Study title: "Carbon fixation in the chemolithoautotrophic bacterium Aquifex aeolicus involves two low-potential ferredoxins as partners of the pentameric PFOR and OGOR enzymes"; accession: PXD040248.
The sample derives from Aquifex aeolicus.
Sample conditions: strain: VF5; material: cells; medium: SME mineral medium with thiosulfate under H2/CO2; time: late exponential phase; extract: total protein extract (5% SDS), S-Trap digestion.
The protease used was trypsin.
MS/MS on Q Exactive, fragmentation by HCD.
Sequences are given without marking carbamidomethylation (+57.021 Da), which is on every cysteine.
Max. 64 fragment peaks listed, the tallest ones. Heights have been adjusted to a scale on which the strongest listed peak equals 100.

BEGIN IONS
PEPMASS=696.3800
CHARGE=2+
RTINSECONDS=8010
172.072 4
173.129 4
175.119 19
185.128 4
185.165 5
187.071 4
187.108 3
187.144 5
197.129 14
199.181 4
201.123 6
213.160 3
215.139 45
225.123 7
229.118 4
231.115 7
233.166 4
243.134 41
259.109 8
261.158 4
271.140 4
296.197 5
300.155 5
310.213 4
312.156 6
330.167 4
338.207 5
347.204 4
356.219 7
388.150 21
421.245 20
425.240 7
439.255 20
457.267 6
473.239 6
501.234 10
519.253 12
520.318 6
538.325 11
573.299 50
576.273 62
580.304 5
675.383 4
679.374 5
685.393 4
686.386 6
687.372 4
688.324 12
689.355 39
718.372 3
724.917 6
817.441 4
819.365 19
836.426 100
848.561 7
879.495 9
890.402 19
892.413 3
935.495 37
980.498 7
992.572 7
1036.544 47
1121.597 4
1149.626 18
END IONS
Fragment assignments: 175.119 -> y1 | 519.253 -> y5 | 576.273 -> y6 | 689.355 -> y7 | 836.426 -> y8 | 935.495 -> y9 | 1036.544 -> y10 | 1149.626 -> y11 | 243.134 -> b2 | 356.219 -> b3 | 457.267 -> b4 | 225.123 -> b2-H2O | 338.207 -> b3-H2O | 439.255 -> b4-H2O | 538.325 -> b5-H2O | 685.393 -> b6-H2O | 215.139 -> a2 | 687.372 -> parent-H2O(2+) | 173.129 -> internal TV-CO | 201.123 -> internal TV | 233.166 -> internal FL-CO | 261.158 -> internal FL
Candidate sequences: {"ELLTVFLGGATDR": "99%"}
Mods: none | Molecular formula: C62H102N16O20 | Share of listed intensity explained: 59% | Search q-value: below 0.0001 | Source protein: Coproporphyrinogen III oxidase (hemG, O67814) | Protein positions: 327-339 | Taxon: Aquifex aeolicus